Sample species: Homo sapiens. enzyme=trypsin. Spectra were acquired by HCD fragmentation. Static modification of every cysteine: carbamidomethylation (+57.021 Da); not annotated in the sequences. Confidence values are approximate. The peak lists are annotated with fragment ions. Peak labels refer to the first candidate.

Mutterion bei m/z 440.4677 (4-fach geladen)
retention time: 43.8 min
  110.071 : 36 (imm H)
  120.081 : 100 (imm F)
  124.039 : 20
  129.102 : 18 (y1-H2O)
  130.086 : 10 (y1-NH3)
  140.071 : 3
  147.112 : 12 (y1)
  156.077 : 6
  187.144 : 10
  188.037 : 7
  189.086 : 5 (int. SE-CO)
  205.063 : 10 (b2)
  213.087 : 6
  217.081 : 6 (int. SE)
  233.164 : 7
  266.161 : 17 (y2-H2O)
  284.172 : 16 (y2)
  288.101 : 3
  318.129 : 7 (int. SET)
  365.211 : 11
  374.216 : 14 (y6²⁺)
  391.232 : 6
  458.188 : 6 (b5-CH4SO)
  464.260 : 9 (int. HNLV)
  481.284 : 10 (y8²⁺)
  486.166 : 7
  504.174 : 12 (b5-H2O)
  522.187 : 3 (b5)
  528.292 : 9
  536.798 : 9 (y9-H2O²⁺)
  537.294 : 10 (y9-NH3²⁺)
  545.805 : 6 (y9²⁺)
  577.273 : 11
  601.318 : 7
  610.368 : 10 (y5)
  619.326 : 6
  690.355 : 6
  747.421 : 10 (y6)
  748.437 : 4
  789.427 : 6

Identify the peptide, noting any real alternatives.
* GM[+15.9949]SETFETLHNLVHK | high, 99%

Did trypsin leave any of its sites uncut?
The peptide contains none.